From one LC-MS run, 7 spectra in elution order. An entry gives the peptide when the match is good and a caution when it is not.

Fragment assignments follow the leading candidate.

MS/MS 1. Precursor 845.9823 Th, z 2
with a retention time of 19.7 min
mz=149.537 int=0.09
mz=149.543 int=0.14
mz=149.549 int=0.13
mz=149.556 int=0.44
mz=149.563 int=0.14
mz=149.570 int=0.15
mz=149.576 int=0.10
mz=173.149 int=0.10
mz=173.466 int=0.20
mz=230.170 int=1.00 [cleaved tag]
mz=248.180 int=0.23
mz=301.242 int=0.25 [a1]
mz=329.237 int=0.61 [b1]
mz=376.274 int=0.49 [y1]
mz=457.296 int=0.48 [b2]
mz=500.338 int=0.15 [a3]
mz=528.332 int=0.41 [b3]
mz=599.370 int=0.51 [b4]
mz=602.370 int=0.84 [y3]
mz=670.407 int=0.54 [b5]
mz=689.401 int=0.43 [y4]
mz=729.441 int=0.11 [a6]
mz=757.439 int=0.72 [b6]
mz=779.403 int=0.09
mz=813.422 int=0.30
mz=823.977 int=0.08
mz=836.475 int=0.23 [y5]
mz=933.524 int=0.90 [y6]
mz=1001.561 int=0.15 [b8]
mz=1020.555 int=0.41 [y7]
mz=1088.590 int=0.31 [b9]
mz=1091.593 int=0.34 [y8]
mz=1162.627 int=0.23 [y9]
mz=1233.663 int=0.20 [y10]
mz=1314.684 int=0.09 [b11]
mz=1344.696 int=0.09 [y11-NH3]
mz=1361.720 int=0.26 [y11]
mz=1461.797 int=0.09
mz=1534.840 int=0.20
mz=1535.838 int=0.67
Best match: [TMT6plex]-VQAAASPFSPEK[TMT6plex] selected as M+1, firm

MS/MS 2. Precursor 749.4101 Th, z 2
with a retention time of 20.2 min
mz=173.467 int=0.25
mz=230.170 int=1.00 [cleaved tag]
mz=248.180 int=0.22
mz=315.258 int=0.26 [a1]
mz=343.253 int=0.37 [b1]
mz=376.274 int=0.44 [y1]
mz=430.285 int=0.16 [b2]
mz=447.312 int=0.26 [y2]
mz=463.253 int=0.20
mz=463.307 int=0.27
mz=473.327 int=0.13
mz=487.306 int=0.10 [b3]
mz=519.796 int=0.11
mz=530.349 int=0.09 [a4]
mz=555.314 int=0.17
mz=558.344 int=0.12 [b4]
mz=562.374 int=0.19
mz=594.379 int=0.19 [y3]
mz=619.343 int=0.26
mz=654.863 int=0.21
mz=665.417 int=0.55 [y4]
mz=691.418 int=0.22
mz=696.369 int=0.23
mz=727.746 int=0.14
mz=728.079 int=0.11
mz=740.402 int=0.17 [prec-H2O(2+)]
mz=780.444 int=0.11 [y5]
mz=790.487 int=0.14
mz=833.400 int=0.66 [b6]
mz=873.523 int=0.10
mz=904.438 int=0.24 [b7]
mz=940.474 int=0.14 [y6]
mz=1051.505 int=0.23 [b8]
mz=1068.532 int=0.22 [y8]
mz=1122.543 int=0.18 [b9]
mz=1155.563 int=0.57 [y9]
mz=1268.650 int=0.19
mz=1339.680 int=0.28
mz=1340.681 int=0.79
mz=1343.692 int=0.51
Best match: [TMT6plex]-ISGAC[Carbamidomethyl]DAFAK[TMT6plex], firm

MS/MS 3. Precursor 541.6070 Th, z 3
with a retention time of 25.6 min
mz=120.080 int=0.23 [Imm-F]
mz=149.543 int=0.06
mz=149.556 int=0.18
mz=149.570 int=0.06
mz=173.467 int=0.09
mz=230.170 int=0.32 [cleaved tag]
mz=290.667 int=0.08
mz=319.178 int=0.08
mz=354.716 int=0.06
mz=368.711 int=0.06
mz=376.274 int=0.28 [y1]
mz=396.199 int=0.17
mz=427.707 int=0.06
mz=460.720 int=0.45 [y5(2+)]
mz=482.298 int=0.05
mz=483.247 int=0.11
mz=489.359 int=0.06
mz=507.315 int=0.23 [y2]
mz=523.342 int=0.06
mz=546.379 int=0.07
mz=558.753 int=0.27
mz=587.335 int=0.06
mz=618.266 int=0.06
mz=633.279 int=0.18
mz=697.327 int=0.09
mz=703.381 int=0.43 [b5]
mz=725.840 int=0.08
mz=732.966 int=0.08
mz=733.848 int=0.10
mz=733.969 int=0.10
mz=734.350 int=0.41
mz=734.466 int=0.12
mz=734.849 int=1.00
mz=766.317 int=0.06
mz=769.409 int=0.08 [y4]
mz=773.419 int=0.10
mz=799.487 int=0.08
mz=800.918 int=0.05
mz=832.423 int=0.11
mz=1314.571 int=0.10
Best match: [TMT6plex]-SSLADEFDMK[TMT6plex] + a sodium ion in place of a proton (+21.982 Da) (site open), tentative

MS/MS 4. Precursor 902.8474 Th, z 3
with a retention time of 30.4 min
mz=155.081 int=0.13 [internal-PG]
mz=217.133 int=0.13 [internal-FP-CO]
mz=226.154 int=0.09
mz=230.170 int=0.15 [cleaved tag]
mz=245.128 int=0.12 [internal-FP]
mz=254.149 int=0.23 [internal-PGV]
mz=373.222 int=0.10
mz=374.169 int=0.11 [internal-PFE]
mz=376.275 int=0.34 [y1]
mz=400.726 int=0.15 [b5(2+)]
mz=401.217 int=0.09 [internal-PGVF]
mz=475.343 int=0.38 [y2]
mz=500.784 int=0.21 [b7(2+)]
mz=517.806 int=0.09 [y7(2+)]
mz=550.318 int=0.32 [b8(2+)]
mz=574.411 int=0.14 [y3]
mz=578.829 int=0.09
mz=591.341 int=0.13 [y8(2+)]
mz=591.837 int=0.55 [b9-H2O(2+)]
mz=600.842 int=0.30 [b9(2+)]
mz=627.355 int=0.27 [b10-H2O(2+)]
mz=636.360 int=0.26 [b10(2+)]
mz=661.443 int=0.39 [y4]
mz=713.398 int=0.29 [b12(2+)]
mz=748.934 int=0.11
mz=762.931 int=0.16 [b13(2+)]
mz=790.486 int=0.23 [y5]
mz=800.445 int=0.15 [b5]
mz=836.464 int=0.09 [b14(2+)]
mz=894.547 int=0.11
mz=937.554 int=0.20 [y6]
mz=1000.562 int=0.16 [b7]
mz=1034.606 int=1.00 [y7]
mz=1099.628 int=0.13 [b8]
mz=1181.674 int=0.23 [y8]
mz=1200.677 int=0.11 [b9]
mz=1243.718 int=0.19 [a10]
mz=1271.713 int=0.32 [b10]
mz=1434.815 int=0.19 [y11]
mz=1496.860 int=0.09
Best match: [TMT6plex]-RAEVDTVVTAPGVFPFESVVK[TMT6plex] selected as M+1, firm

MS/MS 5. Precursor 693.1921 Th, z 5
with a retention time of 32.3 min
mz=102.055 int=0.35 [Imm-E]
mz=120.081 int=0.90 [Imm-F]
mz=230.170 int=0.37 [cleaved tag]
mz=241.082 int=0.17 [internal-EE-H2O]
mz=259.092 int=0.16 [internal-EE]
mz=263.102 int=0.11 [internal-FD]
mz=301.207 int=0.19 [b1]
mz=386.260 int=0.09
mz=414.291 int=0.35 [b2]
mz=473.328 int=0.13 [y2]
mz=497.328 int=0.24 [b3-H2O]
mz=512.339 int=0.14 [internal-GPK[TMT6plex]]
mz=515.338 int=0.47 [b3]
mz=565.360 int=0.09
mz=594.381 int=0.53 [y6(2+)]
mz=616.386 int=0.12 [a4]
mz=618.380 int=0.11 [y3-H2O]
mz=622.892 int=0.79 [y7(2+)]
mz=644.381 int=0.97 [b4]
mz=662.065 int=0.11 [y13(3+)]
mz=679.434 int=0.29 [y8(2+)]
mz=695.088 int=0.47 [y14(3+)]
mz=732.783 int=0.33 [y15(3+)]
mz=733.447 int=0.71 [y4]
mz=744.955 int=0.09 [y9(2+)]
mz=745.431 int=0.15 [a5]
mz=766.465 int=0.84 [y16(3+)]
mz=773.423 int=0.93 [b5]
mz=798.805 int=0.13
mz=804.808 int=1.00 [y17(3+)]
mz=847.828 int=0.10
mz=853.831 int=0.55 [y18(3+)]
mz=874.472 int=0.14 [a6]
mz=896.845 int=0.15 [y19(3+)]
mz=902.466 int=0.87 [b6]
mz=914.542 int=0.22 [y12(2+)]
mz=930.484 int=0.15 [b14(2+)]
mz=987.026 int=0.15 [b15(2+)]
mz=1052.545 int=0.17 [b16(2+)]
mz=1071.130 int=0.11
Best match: [TMT6plex]-ALTEEEFDTLVRPELMIGPK[TMT6plex]PYK[TMT6plex]P selected as M+1, firm

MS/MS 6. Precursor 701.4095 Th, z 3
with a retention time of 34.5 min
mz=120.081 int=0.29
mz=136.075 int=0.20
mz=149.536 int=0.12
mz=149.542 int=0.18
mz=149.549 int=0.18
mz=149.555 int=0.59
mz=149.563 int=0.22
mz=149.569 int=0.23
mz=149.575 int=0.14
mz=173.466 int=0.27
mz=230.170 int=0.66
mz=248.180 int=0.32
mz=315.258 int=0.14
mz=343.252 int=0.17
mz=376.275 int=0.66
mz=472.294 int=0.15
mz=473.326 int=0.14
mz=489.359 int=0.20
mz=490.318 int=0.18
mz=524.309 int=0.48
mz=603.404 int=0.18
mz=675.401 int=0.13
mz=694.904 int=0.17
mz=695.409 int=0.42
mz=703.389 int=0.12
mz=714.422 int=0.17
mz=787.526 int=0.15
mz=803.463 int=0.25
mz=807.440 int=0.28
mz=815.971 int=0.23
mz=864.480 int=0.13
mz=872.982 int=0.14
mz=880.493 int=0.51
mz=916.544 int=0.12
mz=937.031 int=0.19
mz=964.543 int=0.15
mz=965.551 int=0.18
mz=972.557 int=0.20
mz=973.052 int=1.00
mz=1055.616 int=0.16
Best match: not identified

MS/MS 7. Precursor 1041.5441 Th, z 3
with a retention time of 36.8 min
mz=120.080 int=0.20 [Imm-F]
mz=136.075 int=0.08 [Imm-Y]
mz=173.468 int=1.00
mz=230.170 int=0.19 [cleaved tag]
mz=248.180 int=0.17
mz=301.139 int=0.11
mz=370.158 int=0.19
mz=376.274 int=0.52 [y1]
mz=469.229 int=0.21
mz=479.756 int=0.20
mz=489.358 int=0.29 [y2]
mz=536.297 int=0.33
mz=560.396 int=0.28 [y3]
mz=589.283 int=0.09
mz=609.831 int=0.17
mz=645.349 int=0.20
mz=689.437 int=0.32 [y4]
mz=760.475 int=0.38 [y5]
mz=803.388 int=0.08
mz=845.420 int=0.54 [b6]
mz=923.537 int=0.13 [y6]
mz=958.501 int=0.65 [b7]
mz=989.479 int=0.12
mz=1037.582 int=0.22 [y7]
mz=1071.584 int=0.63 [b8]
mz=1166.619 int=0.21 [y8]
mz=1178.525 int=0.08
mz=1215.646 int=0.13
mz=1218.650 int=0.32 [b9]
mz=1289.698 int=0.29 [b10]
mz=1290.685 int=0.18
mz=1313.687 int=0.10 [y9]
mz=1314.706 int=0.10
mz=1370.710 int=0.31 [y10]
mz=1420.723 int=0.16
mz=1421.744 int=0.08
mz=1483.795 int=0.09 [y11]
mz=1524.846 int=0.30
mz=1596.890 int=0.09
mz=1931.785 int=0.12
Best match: [TMT6plex]-TVNGEDILFAM[Oxidation]NSLGFENYAEALK[TMT6plex] selected as M+2, good

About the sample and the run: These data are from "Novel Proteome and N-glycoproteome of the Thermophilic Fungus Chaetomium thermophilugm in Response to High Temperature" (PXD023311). The sample analysed here came from Thermochaetoides thermophila. Experimental condition: strain: CGMCC 3.17990; material: mycelium; medium: CCM medium; time: 3 days growth; temperature: 30, 50 and 55 °C mixed in one TMT set; fraction: 9. The proteins were cleaved with trypsin. Precursors were fragmented using HCD; instrument: Q Exactive Plus.